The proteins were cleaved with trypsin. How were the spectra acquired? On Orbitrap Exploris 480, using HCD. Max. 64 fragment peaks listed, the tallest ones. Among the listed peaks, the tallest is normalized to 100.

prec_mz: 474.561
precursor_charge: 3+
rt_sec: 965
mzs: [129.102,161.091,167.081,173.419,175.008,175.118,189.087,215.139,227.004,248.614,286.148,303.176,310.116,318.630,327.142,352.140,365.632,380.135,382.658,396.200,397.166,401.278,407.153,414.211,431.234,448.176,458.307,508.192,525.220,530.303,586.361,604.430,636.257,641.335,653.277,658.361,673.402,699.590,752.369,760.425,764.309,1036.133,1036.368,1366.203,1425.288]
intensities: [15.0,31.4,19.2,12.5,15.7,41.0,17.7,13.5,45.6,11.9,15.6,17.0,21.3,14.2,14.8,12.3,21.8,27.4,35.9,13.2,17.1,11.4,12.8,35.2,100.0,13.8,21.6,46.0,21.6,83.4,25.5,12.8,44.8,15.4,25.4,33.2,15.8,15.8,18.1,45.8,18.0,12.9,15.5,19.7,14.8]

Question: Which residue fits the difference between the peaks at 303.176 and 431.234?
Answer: Taking the difference yields 128.058, in agreement with glutamine (Q), residue mass 128.059.

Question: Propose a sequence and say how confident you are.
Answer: [Gln->pyro-Glu]-QMHQQQQVQQR
Posterior probability: 0.99

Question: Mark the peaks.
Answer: 431.234 [y3], 530.303 [y4], 508.192 [b4], 636.257 [b5], 175.118 [y1], 382.658 [b6^2+], 414.211 [y3-17], 658.361 [y5], 380.135 [b3], 525.220 [int MHQQ], 310.116 [b5-17^2+], 764.309 [b6], 303.176 [y2], 286.148 [y2-17], 641.335 [y5-17], 318.630 [b5^2+], 352.140 [a3]